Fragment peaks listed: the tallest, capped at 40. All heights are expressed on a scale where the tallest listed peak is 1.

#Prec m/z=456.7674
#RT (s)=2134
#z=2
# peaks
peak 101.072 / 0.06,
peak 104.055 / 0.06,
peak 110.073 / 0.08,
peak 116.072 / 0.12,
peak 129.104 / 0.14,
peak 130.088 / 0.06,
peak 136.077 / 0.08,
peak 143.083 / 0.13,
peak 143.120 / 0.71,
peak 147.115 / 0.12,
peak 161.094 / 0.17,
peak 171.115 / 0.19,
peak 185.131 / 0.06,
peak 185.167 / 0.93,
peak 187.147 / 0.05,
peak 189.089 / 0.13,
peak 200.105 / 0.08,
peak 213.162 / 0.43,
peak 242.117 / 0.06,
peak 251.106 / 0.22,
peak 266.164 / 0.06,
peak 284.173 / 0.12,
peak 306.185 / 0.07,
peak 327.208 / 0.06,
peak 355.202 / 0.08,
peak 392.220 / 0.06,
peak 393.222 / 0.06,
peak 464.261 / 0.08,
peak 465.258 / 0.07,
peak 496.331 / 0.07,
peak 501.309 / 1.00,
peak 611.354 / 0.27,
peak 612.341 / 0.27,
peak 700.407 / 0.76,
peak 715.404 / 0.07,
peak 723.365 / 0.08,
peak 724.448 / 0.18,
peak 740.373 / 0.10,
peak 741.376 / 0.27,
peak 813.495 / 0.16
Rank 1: STLDVLHK (prob. 0.99)
Precursor error: +13.8 ppm | Order not fixed by the main ion series: S1-T2, V5-L6
Identified fragments: 611.354 [y5], 724.448 [y6], 161.094 [a2], 129.104 [y1-H2O], 189.089 [b2], 147.115 [y1], 284.173 [y2], 110.073 [Imm-H], 306.185 [y5 2+], 496.331 [y4], 130.088 [y1-NH3], 266.164 [y2-H2O]

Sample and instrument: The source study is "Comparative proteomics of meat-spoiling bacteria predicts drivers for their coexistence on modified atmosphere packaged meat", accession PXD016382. Experimental condition: material: bacterial cells; medium: meat simulation medium; time: exponential growth phase. Digested with trypsin. Data were collected with HCD fragmentation on Q Exactive HF-X.